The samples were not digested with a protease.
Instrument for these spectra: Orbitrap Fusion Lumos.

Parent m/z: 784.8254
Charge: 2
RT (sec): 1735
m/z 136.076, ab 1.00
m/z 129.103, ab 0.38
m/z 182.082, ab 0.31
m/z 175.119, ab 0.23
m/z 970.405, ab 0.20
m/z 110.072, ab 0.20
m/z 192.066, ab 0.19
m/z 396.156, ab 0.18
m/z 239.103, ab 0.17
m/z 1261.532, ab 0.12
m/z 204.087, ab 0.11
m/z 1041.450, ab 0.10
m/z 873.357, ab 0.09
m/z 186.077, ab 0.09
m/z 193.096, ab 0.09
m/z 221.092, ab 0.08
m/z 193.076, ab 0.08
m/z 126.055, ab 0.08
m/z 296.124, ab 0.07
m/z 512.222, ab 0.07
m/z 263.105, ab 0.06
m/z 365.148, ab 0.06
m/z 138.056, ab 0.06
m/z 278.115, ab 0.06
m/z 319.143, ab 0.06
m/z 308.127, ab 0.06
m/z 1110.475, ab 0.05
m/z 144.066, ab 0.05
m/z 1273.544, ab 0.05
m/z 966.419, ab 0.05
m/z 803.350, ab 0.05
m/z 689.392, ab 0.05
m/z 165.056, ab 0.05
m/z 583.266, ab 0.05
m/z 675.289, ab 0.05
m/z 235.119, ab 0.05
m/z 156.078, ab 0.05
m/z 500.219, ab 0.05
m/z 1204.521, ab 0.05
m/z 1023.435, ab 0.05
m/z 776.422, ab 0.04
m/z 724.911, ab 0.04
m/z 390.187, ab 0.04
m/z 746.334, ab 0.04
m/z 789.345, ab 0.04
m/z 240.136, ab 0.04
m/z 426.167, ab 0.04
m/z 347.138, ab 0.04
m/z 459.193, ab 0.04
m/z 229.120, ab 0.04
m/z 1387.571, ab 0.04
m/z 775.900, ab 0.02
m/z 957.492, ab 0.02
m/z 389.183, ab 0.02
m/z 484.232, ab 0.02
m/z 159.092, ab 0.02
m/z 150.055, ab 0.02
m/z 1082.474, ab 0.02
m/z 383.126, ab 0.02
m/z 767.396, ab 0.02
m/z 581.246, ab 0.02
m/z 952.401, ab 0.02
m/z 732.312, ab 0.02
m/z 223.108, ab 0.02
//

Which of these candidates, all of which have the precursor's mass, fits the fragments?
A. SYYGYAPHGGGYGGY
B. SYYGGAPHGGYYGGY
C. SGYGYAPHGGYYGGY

The answer is SGYGYAPHGGYYGGY, option C.

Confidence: high
Fragment assignments:
110.07 → imm H
136.08 → imm Y
182.08 → y1
221.09 → y2-18
235.12 → int(PH)
239.10 → y2
278.12 → y3-18
296.12 → y3
308.13 → b3
347.14 → b4-18
365.15 → b4
389.18 → int(GYAP)
459.19 → y4
581.25 → b6-18
675.29 → int(PHGGYY)
873.36 → y8
970.41 → y9
1041.45 → y10
1082.47 → a11
1110.48 → b11
1204.52 → y11
1261.53 → y12
1273.54 → b12
1387.57 → b14